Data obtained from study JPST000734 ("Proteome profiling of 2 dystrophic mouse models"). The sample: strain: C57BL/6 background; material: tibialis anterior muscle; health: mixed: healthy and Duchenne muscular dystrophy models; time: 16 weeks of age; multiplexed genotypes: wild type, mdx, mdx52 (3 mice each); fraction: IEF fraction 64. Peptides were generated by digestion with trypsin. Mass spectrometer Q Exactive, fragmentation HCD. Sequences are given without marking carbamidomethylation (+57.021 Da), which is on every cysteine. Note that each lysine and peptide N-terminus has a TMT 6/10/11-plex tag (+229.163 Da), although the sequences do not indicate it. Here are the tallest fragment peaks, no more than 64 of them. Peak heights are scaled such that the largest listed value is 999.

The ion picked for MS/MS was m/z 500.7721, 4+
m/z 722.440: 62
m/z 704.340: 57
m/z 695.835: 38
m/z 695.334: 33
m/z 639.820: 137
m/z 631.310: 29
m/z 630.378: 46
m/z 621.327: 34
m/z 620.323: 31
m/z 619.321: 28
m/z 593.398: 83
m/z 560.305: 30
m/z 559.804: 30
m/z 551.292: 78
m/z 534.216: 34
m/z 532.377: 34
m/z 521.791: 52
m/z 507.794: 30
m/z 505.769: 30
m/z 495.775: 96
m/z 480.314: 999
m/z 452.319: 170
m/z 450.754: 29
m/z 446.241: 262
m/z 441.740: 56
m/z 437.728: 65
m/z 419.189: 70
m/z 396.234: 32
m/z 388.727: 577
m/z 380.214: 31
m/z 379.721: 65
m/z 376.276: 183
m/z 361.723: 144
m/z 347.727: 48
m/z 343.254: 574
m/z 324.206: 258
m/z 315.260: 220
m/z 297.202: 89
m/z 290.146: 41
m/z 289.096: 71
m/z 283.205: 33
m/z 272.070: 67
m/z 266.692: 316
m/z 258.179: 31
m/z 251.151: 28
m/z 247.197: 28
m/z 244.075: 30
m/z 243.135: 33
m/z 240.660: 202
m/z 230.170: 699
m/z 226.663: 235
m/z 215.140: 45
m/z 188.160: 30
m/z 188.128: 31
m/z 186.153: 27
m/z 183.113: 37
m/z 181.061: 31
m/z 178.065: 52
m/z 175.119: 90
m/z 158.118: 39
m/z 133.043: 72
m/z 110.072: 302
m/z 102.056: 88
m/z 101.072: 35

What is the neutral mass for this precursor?
1999.059 Da, found by subtracting 1.00728 from the m/z and multiplying the difference by 4.

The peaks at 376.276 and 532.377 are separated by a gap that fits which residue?
gap=156.101; residue=arginine (R); residue mass=156.101

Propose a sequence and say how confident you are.
IHLECQVDEDRK [near certain, 99%]

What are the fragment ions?
Q immonium 101.072, E immonium 102.056, H immonium 110.072, C(cam) immonium 133.043, int LE-CO 215.140, tag ion 230.170, b2++ 240.660, int LE 243.135, int HL 251.151, y2-NH3++ 258.179, y2++ 266.692, int CQ 289.096, b3++ 297.202, a1 315.260, y3++ 324.206, b1 343.254, b4++ 361.723, y1 376.276, y4-H2O++ 379.721, y4-NH3++ 380.214, y4++ 388.727, y5-NH3++ 437.728, b5++ 441.740, y5++ 446.241, a2 452.319, b2 480.314, y6++ 495.775, b6++ 505.769, y2 532.377, y7-NH3++ 551.292, y7++ 559.804, y7++ 13C 560.305, b3 593.398, y3-NH3 630.378, y8-NH3++ 631.310, y8++ 639.820, y9-H2O++ 695.334, y9-H2O++ 13C 695.835, y9++ 704.340, b4 722.440